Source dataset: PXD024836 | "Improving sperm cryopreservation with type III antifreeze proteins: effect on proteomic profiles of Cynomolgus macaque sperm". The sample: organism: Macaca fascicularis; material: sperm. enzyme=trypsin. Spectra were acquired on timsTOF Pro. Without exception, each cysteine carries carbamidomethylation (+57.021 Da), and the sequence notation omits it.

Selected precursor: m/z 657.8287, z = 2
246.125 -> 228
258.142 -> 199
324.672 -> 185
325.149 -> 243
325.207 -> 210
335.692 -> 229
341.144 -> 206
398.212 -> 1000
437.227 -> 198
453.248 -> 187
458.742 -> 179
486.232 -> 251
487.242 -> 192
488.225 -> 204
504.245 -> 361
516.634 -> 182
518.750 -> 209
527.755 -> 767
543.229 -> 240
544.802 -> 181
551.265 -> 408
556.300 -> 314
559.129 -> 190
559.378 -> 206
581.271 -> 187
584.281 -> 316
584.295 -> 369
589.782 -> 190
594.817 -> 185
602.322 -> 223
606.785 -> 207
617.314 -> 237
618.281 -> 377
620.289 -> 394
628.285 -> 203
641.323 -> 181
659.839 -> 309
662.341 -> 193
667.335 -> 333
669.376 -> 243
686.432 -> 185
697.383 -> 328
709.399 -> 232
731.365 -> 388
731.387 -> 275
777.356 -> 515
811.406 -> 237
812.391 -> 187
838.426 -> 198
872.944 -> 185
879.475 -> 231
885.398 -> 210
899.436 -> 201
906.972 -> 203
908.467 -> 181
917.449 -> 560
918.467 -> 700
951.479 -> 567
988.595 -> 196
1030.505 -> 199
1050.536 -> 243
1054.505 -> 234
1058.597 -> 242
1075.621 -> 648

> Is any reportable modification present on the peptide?
No, none.

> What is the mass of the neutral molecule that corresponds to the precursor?
Take the m/z, subtract 1.00728, multiply what remains by 2, and you get 1313.643 Da.

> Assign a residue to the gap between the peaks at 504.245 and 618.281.
The residue mass of asparagine (N) is 114.043, which matches the gap of 114.036.

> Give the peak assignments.
504.25 [y4] | 618.28 [y5 +N] | 731.37 [y6 +I] | 917.45 [y7 +W] | 1054.51 [y8 +H] | 527.76 [y8 2+] | 398.21 [b3 +FLH] | 584.30 [b4 +W] | 697.38 [b5 +I] | 811.41 [b6 +N] | 908.47 [b7 +P] | 486.23 [y4-H2O] | 899.44 [y7-H2O] | 518.75 [y8-H2O 2+] | 556.30 [a4] | 669.38 [a5] | 341.14 [internal-NPE] | 437.23 [internal-LHW] | 551.27 [internal-HWIN]

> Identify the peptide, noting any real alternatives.
FLHWINPEMK - 99%

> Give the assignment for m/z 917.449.
The identity of the m/z 917.449 peak is y7: the last 7 residues (WINPEMK), charge 1+.

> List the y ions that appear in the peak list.
y4, y5, y6, y7 and y8.

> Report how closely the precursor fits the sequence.
Theoretical m/z 657.8368; mass error -12.3 ppm.

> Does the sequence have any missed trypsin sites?
No site was missed.